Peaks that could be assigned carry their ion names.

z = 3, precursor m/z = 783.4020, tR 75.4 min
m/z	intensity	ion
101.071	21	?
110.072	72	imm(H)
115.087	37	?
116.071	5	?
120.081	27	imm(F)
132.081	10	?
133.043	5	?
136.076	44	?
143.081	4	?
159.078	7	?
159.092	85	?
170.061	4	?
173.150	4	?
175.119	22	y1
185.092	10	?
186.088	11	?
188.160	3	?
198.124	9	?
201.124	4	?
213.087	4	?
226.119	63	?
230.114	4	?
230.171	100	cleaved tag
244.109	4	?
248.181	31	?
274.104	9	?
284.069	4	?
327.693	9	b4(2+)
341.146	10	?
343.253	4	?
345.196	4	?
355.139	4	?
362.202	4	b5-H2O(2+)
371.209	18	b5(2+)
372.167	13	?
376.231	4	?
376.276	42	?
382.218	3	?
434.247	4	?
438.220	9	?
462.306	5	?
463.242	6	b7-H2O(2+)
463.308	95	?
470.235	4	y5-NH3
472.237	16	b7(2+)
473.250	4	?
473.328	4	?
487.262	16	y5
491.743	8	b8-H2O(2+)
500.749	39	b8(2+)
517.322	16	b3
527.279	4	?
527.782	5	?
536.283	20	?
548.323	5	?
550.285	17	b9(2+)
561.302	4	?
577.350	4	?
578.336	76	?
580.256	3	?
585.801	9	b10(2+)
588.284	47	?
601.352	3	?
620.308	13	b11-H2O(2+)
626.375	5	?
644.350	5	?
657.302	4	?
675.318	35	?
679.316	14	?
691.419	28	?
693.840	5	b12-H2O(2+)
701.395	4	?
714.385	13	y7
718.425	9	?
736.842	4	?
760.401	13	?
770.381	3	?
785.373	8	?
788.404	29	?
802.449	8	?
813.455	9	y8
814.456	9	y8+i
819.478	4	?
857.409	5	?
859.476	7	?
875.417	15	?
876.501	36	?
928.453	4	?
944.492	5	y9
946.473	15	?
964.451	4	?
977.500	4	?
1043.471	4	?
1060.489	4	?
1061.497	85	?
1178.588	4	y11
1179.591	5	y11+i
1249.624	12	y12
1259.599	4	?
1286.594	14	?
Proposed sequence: (tmt)-SVTHSSDGVASFMVNLPSGAR, firm
Mods: a TMT 6/10/11-plex tag on the N-terminus; Chemical formula: C97[13C]4H163N28[15N]O33S; Precursor error: +2.1 ppm; Explained intensity: 29%; From protein: Complement C5 (C5, A0ABI7X0N2); Location: 409-429; Species: Felis catus

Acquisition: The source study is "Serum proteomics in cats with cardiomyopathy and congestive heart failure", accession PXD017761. Source organism: Felis catus. The sample: material: serum. Enzyme used for proteolysis: trypsin. Analysis was carried out on Q Exactive.